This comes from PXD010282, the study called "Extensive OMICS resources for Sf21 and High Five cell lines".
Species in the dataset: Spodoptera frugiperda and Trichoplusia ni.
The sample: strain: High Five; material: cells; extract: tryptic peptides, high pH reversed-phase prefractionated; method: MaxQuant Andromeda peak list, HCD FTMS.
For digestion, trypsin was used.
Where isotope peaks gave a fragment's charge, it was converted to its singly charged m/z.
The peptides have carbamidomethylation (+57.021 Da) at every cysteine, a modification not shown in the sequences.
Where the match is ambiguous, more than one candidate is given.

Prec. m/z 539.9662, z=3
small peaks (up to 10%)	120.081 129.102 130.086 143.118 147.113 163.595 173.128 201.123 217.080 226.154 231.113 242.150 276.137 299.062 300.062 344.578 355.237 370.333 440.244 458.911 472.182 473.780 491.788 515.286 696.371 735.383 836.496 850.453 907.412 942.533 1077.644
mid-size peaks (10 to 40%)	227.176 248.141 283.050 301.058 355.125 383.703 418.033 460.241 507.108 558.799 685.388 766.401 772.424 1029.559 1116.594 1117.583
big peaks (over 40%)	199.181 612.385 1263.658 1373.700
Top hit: IIQFSSGLSPKPTDK
How sure: 99%
Modified residues: none
Elemental formula: C73H120N18O23
Theoretical neutral mass: 1616.8774 Da
Stretches of unproven order: G7-L8, P10-K11, P12-D14
What each peak is: y1 +K = 147.113; y4 +PTD = 460.241; y6 +PK = 685.388; y7 +S = 772.424; y9 +GL = 942.533; y10 +S = 1029.559; y10^2 = 515.286; y11 +S = 1116.594; y11^2 = 558.799; y12 +F = 1263.658; y13^2 +Q = 696.371; b2 +II = 227.176; b3 +Q = 355.237; y1-H2O = 129.102; y1-NH3 = 130.086; y13-H2O = 1373.700; a2 = 199.181; internal-LS-CO = 173.128; internal-LS = 201.123; internal-PK = 226.154; internal-IQ = 242.150; internal-QF-CO = 248.141; internal-QF = 276.137; immonium F = 120.081